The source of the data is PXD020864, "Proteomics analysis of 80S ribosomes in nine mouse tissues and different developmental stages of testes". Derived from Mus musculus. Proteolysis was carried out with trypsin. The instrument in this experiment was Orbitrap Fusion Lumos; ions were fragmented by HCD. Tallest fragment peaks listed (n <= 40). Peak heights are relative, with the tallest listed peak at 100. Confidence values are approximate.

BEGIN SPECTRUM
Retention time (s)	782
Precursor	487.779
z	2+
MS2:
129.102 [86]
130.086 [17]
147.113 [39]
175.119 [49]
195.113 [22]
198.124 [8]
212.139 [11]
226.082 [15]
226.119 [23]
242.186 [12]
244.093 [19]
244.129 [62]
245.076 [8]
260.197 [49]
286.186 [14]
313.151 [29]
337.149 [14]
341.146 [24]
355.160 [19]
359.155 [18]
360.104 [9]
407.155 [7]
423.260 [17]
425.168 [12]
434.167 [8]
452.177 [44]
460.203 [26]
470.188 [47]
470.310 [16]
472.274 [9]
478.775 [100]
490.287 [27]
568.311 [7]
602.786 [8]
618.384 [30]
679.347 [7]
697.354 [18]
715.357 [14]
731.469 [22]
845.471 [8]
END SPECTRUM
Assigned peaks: 478.775: prec-18^2; 129.102: y1-18; 260.197: y2; 147.113: y1; 618.384: y5; 490.287: y4; 731.469: y6; 244.093: b2; 697.354: b6-18; 423.260: y7^2; 130.086: y1-17; 226.082: b2-18; 715.357: b6; 242.186: y2-18; 472.274: y4-18; 568.311: b5-18
ID: ENLKTELK [confident]
Modified residues: none | Elemental formula: C42H75N11O15 | Bond coverage: 6 of 7 | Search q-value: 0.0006 | From protein: B-cell receptor-associated protein 29 (Bcap29, Q61334) | Location: 184-191 | Stretches of unproven order: T5-E6